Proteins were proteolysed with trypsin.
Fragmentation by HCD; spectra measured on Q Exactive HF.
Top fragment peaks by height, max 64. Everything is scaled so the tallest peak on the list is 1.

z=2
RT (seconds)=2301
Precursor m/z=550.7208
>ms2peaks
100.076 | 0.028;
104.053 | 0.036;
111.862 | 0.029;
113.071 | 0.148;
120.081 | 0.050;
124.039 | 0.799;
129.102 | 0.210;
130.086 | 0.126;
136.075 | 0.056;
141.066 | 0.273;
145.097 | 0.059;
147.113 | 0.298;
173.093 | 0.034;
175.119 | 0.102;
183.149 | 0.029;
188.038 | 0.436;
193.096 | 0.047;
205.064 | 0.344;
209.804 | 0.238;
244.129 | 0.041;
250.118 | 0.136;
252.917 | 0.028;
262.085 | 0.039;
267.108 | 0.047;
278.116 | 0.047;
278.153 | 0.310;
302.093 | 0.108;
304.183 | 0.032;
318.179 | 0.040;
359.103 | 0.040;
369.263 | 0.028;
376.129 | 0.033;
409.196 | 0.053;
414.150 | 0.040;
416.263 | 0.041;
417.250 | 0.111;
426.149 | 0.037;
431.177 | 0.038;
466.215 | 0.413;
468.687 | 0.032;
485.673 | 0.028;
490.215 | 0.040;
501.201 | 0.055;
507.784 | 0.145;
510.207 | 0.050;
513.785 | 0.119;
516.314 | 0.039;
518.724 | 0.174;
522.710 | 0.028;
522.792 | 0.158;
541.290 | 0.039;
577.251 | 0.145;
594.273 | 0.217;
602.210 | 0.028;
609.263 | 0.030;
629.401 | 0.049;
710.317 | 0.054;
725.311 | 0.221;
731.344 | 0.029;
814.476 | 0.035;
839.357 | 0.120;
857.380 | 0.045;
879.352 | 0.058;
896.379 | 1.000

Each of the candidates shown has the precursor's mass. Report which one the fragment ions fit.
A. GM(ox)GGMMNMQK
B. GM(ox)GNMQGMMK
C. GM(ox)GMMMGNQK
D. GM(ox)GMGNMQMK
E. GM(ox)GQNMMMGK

Option B, GM(ox)GNMQGMMK. Matched fragment ions of the b and y series: 5 for A, 11 for B, 5 for C, 6 for D and 6 for E.

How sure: 0.99
Peaks accounted for: y8 = 896.379 | y4 = 466.215 | b2 = 205.064 | y2 = 278.153 | y1 = 147.113 | b2-CH4SO = 141.066 | y6 = 725.311 | y5 = 594.273 | y1-H2O = 129.102 | parent-CH4SO++ = 518.724 | y5-NH3 = 577.251 | y1-NH3 = 130.086 | y7 = 839.357 | y8-NH3 = 879.352 | y3 = 409.196 | b4-NH3 = 359.103 | b3 = 262.085 | imm. M = 104.053 | b4 = 376.129